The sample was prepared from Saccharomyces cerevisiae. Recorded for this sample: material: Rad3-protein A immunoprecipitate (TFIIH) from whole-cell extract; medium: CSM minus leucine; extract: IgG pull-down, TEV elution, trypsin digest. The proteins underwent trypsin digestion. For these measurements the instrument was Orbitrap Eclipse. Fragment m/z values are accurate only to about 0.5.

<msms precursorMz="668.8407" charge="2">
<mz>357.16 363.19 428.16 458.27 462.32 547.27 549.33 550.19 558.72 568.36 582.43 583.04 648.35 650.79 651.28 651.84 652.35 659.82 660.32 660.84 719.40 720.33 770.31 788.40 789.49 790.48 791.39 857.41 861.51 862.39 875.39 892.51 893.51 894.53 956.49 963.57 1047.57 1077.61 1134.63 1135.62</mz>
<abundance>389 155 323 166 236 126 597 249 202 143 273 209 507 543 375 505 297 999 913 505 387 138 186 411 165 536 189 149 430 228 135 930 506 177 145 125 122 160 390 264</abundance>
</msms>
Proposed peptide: TTSWAAAVSVDTK - 99%
Molecular formula: C58H93N15O21 | Precursor mass error: -0.1 ppm | Bonds covered: 9 of 12 | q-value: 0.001 | From protein: RNA polymerase II degradation factor 1 (DEF1, P35732) | Location: 159-171 | Species: Saccharomyces cerevisiae
Peak labels: 363.19 -> y(3)+ | 462.32 -> y(4)+ | 549.33 -> y(5)+ | 648.35 -> y(6)+ | 719.40 -> y(7)+ | 790.48 -> y(8)+ | 861.51 -> y(9)+ | 1047.57 -> y(10)+ | 1134.63 -> y(11)+ | 547.27 -> b(5)+ | 788.40 -> b(8)+ | 875.39 -> b(9)+ | 458.27 -> b(4)-H2O+ | 857.41 -> b(9)-H2O+ | 956.49 -> b(10)-H2O+ | 659.82 -> precursor-H2O++ | 550.19 -> y(5)+ 13C | 720.33 -> y(7)+ 13C | 789.49 -> b(8)+ 13C | 791.39 -> y(8)+ 13C | 862.39 -> y(9)+ 13C | 1135.62 -> y(11)+ 13C